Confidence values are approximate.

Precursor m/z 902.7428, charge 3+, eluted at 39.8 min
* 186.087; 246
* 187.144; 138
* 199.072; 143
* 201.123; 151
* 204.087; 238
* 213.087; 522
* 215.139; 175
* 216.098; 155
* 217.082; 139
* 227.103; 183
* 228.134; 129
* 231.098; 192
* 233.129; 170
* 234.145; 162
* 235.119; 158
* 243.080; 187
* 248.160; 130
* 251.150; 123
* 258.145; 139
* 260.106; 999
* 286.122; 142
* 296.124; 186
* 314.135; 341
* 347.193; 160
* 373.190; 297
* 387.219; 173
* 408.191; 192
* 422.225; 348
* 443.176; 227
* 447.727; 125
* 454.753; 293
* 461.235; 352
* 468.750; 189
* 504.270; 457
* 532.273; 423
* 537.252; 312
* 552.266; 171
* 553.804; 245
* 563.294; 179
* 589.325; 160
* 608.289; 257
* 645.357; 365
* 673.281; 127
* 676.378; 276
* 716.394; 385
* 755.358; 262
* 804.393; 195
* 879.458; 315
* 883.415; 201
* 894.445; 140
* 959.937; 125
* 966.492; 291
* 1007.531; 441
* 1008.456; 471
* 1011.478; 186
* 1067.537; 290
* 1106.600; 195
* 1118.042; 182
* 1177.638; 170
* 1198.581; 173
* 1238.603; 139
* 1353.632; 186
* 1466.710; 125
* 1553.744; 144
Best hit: PDTEFTPPELDASSFHMGPELC[Carbamidomethyl]TK (0.90)
PTMs: carbamidomethylation on C22 | Formula: C118H176N28O41S2 | Calculated monoisotopic mass: 2705.1989 Da | Explained intensity: 17% | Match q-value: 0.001 | Residues the ladder does not order: P1-D2, F5-T6, P8-M17, G18-L21, T23-K24
Labelled peaks:
* 186.087; 246 none
* 187.144; 138 none
* 199.072; 143 none
* 201.123; 151 none
* 204.087; 238 none
* 213.087; 522 b2
* 215.139; 175 none
* 216.098; 155 none
* 217.082; 139 none
* 227.103; 183 none
* 228.134; 129 none
* 231.098; 192 none
* 233.129; 170 none
* 234.145; 162 none
* 235.119; 158 none
* 243.080; 187 none
* 248.160; 130 y2
* 251.150; 123 none
* 258.145; 139 none
* 260.106; 999 none
* 286.122; 142 none
* 296.124; 186 b3-H2O
* 314.135; 341 b3
* 347.193; 160 none
* 373.190; 297 none
* 387.219; 173 none
* 408.191; 192 y3
* 422.225; 348 none
* 443.176; 227 b4
* 447.727; 125 none
* 454.753; 293 none
* 461.235; 352 none
* 468.750; 189 none
* 504.270; 457 none
* 532.273; 423 none
* 537.252; 312 none
* 552.266; 171 none
* 553.804; 245 none
* 563.294; 179 none
* 589.325; 160 none
* 608.289; 257 none
* 645.357; 365 none
* 673.281; 127 b6-H2O
* 676.378; 276 none
* 716.394; 385 none
* 755.358; 262 none
* 804.393; 195 y7
* 879.458; 315 none
* 883.415; 201 none
* 894.445; 140 none
* 959.937; 125 y17(2+)
* 966.492; 291 none
* 1007.531; 441 none
* 1008.456; 471 y18(2+)
* 1011.478; 186 none
* 1067.537; 290 none
* 1106.600; 195 none
* 1118.042; 182 none
* 1177.638; 170 none
* 1198.581; 173 none
* 1238.603; 139 none
* 1353.632; 186 none
* 1466.710; 125 none
* 1553.744; 144 none

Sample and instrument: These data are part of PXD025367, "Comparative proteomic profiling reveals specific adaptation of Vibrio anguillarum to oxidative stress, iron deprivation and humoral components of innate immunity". Sample conditions: organism: Vibrio anguillarum. The proteins underwent trypsin digestion. Spectra were recorded on Q Exactive using HCD fragmentation.